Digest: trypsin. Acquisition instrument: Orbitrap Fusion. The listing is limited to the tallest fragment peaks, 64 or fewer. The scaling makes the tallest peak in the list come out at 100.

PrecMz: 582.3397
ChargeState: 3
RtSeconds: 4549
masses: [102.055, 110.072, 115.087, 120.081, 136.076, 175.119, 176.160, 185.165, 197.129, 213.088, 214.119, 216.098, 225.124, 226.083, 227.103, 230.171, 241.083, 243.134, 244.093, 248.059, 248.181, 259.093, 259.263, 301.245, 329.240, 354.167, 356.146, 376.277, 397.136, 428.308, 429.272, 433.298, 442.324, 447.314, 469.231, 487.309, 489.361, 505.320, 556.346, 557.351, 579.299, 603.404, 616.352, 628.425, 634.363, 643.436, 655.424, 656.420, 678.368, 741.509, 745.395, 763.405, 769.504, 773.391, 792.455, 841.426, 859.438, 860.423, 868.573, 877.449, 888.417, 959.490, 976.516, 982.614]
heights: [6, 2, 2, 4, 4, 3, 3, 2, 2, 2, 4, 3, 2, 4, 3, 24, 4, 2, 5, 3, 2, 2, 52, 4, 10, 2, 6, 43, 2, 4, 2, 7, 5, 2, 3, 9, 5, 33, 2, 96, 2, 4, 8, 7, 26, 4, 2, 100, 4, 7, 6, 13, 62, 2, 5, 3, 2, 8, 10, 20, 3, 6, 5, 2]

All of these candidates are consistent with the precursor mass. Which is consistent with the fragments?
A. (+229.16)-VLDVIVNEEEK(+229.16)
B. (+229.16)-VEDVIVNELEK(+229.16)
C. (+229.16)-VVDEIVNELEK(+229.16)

Best fit: A
The matched b and y ions number 13 for A, 3 for B and 4 for C.

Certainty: confident
What each peak is: Imm-E = 102.055, internal-VN = 214.119, internal-NE-CO = 216.098, internal-NE-H2O = 226.083, whole tag = 230.171, internal-EE-H2O = 241.083, internal-NE = 244.093, internal-EE = 259.093, a1 = 301.245, b1 = 329.240, y1 = 376.277, b2 = 442.324, y2-H2O = 487.309, y2 = 505.320, b3 = 557.351, y3-H2O = 616.352, a4 = 628.425, y3 = 634.363, b4 = 656.420, a5 = 741.509, y4-H2O = 745.395, y4 = 763.405, b5 = 769.504, y5-H2O = 859.438, y5-NH3 = 860.423, b6 = 868.573, y5 = 877.449, y6-NH3 = 959.490, y6 = 976.516, b7 = 982.614